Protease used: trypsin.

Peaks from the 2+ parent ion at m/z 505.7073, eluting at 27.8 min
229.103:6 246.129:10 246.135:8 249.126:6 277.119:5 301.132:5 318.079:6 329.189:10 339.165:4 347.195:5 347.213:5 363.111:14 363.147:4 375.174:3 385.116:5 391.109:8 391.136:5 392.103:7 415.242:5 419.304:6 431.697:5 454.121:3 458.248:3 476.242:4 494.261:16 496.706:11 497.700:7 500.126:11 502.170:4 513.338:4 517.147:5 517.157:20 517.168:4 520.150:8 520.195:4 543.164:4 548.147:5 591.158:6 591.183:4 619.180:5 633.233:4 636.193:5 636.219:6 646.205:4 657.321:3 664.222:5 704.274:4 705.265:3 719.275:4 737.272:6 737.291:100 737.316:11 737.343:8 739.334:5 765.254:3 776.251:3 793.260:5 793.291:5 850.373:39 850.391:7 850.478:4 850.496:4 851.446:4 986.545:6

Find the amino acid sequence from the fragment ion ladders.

The precursor has m/z 505.7073 and charge 2+, which gives a neutral mass of 1009.400 Da.

We read the y series from the C-terminus, starting from water plus a proton (19.018):
y(n) 347.195: +328.177 = a stretch that the mass alone does not identify
y(n) 494.261: +147.066 = F
y(n) 737.291: +243.030 = Y(+79.97)
y(n) 850.373: +113.082 = L/I
Step from the final y ion to the whole peptide (MH+): 160.03 = C(+57.02)

b ladder, starting at 1.007 for a proton, read from the N-terminus:
b(n) 517.147: +516.140 = a stretch that the mass alone does not identify
b(n) 664.222: +147.075 = F
b(n) 793.260: +129.038 = E
Step from the last b ion to MH+ less water: 199.14 = a mass that would fit A + K

Combined: C[+57.0215]LY[+79.9663]FE[199.14 Da]. These steps give only the mass of each gap. L is written for L/I.

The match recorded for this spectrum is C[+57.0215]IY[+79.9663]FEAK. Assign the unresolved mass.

199.14 Da is AK, whose residues add up to 199.132.
Its calculated mass is 1009.398 Da, and the precursor gives 1009.400.

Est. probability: 99%
Identified fragments:
mz,ion
737.291,y5+
850.373,y6+
494.261,y4+
363.111,int. Y[+79.9663]F-CO
496.706,precursor-H2O++
246.129,a2+
391.109,int. Y[+79.9663]F
520.150,int. Y[+79.9663]FE
664.222,b4+
277.119,int. FE
793.260,b5+
347.195,y3+
517.147,b3+
476.242,y4-H2O+
591.183,int. Y[+79.9663]FEA
646.205,b4-H2O+
633.233,int. IY[+79.9663]FE
719.275,y5-H2O+